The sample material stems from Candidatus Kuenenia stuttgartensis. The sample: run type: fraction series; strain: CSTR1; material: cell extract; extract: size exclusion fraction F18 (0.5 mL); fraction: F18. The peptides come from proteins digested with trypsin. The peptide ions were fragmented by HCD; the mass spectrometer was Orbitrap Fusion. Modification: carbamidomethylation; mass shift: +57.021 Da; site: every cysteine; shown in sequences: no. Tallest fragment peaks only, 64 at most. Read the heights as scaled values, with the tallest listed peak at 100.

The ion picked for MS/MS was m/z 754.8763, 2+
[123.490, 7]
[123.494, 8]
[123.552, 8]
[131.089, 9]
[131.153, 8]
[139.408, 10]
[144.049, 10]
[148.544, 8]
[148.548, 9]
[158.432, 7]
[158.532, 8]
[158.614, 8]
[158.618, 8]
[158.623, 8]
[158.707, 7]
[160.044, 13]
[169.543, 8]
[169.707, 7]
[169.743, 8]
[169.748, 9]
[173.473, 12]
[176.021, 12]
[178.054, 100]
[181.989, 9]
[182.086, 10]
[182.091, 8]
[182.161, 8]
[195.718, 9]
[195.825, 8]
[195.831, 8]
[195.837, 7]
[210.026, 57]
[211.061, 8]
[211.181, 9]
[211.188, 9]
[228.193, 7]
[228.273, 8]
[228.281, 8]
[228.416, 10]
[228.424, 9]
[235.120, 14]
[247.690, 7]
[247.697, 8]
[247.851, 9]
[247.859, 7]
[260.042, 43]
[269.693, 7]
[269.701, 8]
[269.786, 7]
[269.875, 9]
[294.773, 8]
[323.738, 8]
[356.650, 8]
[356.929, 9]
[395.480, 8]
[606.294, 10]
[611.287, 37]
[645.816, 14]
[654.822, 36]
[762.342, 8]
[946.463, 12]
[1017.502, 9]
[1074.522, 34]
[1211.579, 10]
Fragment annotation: 606.29 y12++ | 645.82 y13-H2O++ | 654.82 y13++ | 762.34 y7 | 946.46 y9 | 1017.50 y10 | 1074.52 y11 | 1211.58 y12
What it could be:
  SLPHGAALGTDEQGR	very likely
Molecular formula: C62H101N21O23 | Theoretical neutral mass: 1507.7379 Da | Precursor mass error: +0.1 ppm | Explained intensity: 16% | Bonds covered: 6 of 14 | Organism: Kuenenia stuttgartiensis | Residues the ladder does not order: S1-L2, A7-L8, G9-R15